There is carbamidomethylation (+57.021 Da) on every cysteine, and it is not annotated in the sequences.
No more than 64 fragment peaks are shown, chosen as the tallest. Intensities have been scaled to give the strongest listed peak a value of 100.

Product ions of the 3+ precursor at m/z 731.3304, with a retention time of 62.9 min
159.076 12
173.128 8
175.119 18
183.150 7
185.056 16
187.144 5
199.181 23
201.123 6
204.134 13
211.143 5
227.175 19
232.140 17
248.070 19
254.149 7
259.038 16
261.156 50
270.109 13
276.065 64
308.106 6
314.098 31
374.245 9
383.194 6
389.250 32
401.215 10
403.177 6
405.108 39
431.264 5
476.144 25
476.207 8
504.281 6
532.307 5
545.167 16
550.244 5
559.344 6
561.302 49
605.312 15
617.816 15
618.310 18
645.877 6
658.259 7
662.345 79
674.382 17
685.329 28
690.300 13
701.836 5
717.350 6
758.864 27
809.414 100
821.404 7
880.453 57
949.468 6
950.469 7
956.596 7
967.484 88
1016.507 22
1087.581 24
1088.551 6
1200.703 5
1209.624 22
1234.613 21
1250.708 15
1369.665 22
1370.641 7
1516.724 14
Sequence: DCEASIFCK[GG]SAFTGDTLR
Conf.: 99%
Elemental formula: C91H142N26O33S2; Calculated monoisotopic mass: 2190.9674 Da; Error: +0.9 ppm; Share of listed intensity explained: 63%; Backbone bonds with an ion: 14 of 17; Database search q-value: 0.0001; Taxon: Mus musculus; Neutral mass: 2190.969 Da; Order not fixed by the main ion series: D1-C2, S5-I6, T16-L17
Annotated peaks: [(175.119, "y1+"), (389.250, "y3+"), (504.281, "y4+"), (561.302, "y5+"), (662.345, "y6+"), (809.414, "y7+"), (880.453, "y8+"), (967.484, "y9+"), (1209.624, "y10+"), (605.312, "y10++"), (1369.665, "y11+"), (685.329, "y11++"), (1516.724, "y12+"), (758.864, "y12++"), (276.065, "b2+"), (405.108, "b3+"), (476.144, "b4+"), (949.468, "y9-H2O+"), (545.167, "b5-H2O+"), (248.070, "a2+"), (159.076, "AS internal"), (173.128, "SI-CO internal"), (201.123, "SI internal"), (308.106, "FC internal"), (401.215, "K[GG]SA internal"), (403.177, "CK[GG] internal"), (550.244, "FCK[GG] internal"), (950.469, "y9-H2O+ 13C")]

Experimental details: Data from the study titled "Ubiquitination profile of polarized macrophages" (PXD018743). The sample was taken from Mus musculus. Conditions of this sample: material: macrophages; treatment: vehicle (PBS); extract: K-ε-GG ubiquitin remnant peptide enrichment. The digestion used trypsin. For these measurements the instrument was Q Exactive and fragmentation was done by HCD.